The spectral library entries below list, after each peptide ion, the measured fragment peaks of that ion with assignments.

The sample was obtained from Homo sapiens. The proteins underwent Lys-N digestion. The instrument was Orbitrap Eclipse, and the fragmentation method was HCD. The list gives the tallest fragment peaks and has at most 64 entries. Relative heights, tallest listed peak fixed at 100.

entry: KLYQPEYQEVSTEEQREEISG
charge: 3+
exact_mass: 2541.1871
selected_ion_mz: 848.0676
mass: [126.579,131.704,136.075,163.072,171.875,176.496,184.707,200.810,229.027,353.215,497.881,516.280,518.225,533.309,539.185,574.804,631.815,647.269,648.259,715.011,744.349,759.400,902.389,922.477,947.453,989.426,1050.524,1102.503,1134.024,1176.565,1177.543,1179.567,1189.540,1190.558,1210.532,1264.578,1734.732]
rel: [14,14,21,41,14,15,16,15,64,14,13,18,23,22,15,20,16,20,15,15,15,33,21,19,20,30,27,19,100,20,28,50,19,22,19,54,21]
label: [null,null,"Y immonium","y2",null,null,null,null,null,null,null,"b4-NH3","int(YQPE)","b4",null,null,null,"int(PEYQE)",null,null,null,"b6",null,"b7","y8",null,"b8",null,"b18++",null,"y10","b9",null,"b19++",null,"y11",null]
Certainty: 99%